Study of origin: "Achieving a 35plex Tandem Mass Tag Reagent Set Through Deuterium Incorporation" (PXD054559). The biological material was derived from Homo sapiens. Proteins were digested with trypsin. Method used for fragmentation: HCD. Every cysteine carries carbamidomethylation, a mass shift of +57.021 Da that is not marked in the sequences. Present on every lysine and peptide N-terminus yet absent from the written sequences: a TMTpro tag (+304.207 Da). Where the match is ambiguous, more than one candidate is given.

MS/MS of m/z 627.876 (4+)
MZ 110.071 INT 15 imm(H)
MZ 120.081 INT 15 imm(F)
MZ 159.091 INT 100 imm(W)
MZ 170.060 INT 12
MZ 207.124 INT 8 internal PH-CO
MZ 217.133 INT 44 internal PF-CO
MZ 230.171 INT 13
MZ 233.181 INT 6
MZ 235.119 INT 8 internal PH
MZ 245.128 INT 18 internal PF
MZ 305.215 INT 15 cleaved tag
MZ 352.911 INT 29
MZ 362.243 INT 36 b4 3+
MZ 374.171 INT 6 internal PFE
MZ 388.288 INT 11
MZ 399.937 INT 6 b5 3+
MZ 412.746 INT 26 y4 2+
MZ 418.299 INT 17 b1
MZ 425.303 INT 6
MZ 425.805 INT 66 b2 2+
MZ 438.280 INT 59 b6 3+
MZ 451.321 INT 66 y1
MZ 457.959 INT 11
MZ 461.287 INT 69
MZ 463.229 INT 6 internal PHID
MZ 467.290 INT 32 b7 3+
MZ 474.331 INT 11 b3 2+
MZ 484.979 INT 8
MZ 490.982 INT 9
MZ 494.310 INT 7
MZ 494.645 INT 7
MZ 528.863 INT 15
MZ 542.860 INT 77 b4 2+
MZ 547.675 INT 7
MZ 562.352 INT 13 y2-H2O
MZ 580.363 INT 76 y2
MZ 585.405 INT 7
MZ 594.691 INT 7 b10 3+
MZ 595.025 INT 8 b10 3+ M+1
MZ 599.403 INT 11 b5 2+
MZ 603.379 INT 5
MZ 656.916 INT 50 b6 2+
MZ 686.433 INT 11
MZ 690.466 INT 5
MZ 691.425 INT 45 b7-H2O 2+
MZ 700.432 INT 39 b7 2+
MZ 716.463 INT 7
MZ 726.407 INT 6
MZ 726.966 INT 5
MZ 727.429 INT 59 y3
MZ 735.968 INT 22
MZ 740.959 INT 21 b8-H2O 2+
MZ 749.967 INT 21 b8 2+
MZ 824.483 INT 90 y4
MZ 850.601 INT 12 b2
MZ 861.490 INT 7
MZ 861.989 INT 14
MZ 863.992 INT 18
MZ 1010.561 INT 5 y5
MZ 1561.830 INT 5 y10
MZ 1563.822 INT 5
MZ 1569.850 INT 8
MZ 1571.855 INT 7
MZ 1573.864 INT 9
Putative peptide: IKPHIDSVWPFEK - secure, 99%
Calculated mass: 2507.4722 Da
Source protein: Synaptic vesicle membrane protein VAT-1 homolog (VAT1, Q99536)
Species: Homo sapiens
Measured neutral mass: 2507.475 Da
Peptide ends: one end was not made by the enzyme
Residues the ladder does not order: none